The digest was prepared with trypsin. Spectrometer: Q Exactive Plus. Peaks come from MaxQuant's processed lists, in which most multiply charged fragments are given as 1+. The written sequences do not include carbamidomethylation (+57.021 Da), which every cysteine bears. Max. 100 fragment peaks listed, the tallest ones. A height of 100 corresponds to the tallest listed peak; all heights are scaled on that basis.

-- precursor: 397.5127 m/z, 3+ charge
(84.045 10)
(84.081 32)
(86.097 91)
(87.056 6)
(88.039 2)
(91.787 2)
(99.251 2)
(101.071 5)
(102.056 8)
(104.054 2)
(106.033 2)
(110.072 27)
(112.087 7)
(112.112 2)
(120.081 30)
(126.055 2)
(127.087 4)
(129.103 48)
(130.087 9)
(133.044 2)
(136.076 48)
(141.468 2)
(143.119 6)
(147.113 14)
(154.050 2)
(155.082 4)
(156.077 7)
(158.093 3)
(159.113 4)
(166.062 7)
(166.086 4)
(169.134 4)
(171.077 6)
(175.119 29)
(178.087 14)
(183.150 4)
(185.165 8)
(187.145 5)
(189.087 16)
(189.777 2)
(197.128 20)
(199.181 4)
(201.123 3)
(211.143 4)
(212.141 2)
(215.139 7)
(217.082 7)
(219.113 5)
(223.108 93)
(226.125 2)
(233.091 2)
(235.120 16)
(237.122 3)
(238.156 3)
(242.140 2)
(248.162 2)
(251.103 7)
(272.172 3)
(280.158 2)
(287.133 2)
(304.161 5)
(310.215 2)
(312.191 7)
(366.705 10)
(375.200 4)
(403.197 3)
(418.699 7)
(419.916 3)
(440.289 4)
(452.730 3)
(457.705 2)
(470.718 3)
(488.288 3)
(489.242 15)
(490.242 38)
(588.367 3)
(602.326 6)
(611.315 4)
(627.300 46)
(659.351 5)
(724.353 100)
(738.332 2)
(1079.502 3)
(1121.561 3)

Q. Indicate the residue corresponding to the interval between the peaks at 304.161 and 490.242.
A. The observed gap, 186.081, agrees with the residue mass of tryptophan (W), 186.079.

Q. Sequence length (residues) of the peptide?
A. 9 amino acid residues.

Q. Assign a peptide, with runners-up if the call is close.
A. SYSEPHWER
Match probability: 0.99

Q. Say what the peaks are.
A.
ion	m/z
y1	175.12
y2	304.16
y3	490.24
y4	627.30
y5	724.35
y7++	470.72
b2	251.10
y1-NH3	158.09
y2-NH3	287.13
b2-H2O	233.09
a2	223.11
internal SE-CO	189.09
internal SE	217.08
internal PH	235.12
imm(E-H2O)	84.05
imm(E)	102.06
imm(H)	110.07
imm(R-NH3)	112.09
imm(Y)	136.08

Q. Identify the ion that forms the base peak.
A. That peak, m/z 724.353, is y5: the last 5 residues (PHWER), charge 1+.

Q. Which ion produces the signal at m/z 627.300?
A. m/z 627.300 is due to y4, that is, the last 4 residues (HWER), charge 1+.

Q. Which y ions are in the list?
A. y1, y2, y3, y4, y5 and y7.

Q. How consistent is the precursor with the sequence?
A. A theoretical m/z of 397.5124 puts the error at +0.9 ppm.